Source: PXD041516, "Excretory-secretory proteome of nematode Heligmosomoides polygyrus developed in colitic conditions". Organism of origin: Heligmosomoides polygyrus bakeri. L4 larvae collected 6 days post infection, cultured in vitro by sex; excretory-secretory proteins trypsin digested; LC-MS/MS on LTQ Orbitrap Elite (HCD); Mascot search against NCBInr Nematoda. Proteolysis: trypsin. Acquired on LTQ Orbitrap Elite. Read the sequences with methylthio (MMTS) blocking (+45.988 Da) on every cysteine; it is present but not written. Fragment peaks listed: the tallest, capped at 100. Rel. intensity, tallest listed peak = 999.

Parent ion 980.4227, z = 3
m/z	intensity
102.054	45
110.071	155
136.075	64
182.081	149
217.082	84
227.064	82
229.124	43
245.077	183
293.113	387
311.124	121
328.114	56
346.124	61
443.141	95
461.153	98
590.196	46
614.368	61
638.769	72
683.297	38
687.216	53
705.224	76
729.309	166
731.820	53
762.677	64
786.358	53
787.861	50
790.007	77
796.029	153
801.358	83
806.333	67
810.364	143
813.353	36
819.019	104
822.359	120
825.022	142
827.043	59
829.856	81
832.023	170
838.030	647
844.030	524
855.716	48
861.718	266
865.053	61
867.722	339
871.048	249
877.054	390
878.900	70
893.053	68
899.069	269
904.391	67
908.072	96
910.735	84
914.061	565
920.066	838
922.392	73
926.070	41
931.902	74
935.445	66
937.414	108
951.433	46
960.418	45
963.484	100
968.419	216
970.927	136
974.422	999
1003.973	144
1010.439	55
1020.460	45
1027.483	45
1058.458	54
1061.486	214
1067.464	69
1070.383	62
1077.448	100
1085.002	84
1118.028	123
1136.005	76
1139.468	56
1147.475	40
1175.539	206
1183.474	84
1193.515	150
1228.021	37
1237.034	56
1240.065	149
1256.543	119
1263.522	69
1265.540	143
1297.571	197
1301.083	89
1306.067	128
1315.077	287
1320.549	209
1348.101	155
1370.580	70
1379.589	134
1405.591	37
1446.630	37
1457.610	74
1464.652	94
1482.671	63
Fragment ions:
ion	m/z
y1	182.081
y2	311.124
y7	806.333
y10	1077.448
y11	1263.522
y12	1320.549
y13	1457.610
y13(2+)	729.309
y15(2+)	822.359
y16(2+)	878.900
y17(2+)	935.445
y18(2+)	1003.973
y19(2+)	1061.486
y20(2+)	1118.028
y21(2+)	1175.539
y22(2+)	1240.065
y23(2+)	1297.571
y24(2+)	1348.101
y24(3+)	899.069
y25(3+)	937.414
b2	245.077
b3	346.124
b4	461.153
b5	590.196
b6	705.224
b9	1070.383
b10	1183.474
b13	1482.671
b14(2+)	810.364
b17(2+)	960.418
b19(2+)	1067.464
b20(2+)	1136.005
b21(2+)	1193.515
b22(2+)	1237.034
b23(2+)	1265.540
b24(2+)	1315.077
b25(2+)	1379.589
y2-18	293.113
y15-18(2+)	813.353
b2-18	227.064
b3-18	328.114
b4-18	443.141
b6-18	687.216
b12-18(2+)	683.297
b13-18	1464.652
b14-18(2+)	801.358
b19-18(2+)	1058.458
b22-18(2+)	1228.021
b23-18(2+)	1256.543
b24-18(2+)	1306.067
b25-18(2+)	1370.580
a1	102.054
a2	217.082
prec-18(3+)	974.422
imm(H)	110.071
imm(Y)	136.075
Assignment: EDTDEDIDHIISVHGWGVDHDSGVEY (prob. 99%)
Mods: none | Formula: C126H179N33O49 | Precursor mass error: -2.3 ppm | Share of listed intensity explained: 52% | Backbone bonds with an ion: 23 of 25 | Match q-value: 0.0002 | Protein: cathepsin X (HPBE_LOCUS6195, A0A183FHF3) | Residues: 205-230 | Organism: Heligmosomoides polygyrus | Neutral mass: 2938.246 Da | Peptide ends: one end was not made by the enzyme